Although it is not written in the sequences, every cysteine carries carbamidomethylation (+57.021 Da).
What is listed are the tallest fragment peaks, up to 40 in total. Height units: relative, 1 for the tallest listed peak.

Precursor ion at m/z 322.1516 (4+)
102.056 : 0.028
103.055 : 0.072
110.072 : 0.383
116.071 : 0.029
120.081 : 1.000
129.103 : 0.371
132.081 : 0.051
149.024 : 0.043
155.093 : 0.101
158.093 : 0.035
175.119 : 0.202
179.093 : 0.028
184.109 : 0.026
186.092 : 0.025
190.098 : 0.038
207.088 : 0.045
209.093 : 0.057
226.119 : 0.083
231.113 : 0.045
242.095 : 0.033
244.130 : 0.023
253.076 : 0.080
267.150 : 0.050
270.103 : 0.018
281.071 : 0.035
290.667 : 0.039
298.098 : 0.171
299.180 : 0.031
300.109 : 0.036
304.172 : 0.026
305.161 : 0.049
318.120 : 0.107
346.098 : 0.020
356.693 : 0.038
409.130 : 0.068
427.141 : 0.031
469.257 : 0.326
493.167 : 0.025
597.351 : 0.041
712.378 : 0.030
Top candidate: HCEFDKFFR - confident, 99%
PTMs: only the fixed ones
Calculated monoisotopic mass: 1284.5710 Da
Mass error: +4.9 ppm
Backbone bonds with an ion: 6 of 8
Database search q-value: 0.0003
Protein: Serotransferrin (TF, P27425)
Location: 497-505
Measured neutral mass: 1284.577 Da
Labelled peaks: 175.12 = y1, 469.26 = y3, 597.35 = y4, 299.18 = y4(2+), 712.38 = y5, 356.69 = y5(2+), 298.10 = b2, 427.14 = b3, 158.09 = y1-17, 305.16 = y2-17, 290.67 = y4-17(2+), 409.13 = b3-18, 270.10 = a2, 244.13 = internal DK, 102.06 = Imm-E, 110.07 = Imm-H, 120.08 = Imm-F

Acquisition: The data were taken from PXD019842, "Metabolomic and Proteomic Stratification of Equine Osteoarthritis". Taxonomy: Equus caballus. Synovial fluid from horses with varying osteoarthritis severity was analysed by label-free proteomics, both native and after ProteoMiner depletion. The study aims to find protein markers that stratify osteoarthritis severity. Recorded for this sample: material: synovial fluid; extract: native (no depletion). For digestion, trypsin was used. Spectra from Q Exactive.